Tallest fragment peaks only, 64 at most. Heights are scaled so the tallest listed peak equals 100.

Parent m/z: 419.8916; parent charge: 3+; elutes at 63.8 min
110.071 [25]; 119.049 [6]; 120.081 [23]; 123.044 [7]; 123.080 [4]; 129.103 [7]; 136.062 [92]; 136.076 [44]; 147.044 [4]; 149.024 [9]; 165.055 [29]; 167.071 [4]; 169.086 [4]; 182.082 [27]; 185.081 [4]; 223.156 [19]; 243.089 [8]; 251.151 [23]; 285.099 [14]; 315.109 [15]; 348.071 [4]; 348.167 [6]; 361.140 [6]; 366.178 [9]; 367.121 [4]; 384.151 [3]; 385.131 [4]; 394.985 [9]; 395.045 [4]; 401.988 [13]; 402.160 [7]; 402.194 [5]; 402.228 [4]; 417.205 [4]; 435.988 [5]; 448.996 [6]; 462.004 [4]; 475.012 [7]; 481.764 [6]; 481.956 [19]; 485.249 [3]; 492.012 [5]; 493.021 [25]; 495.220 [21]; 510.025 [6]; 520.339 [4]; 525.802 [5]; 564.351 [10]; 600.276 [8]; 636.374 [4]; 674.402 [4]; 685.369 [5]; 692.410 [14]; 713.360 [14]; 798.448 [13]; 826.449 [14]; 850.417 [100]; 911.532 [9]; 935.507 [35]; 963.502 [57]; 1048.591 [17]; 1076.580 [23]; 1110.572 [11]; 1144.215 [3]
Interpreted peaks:
y1+ 182.082
y4+ 564.351
y5+ 692.410
b2+ 251.151
b3+ 366.178
b4+ 495.220
b7+ 850.417
b8+ 963.502
b9+ 1076.580
b3-H2O+ 348.167
a2+ 223.156
a8+ 935.507
a9+ 1048.591
int EAQR 485.249
immonium H 110.071
immonium Y 136.076
Proposed sequence: HLDEAQRLLY
Chance of being right: 0.99
Mods: none
Calculated monoisotopic mass: 1256.6513 Da
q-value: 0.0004
Observed mass: 1256.653 Da

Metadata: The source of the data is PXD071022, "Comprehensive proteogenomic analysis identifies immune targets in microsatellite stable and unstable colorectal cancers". The sample is from Homo sapiens. No digest: the peptides were measured without adding a protease. MS/MS acquired on Orbitrap Ascend.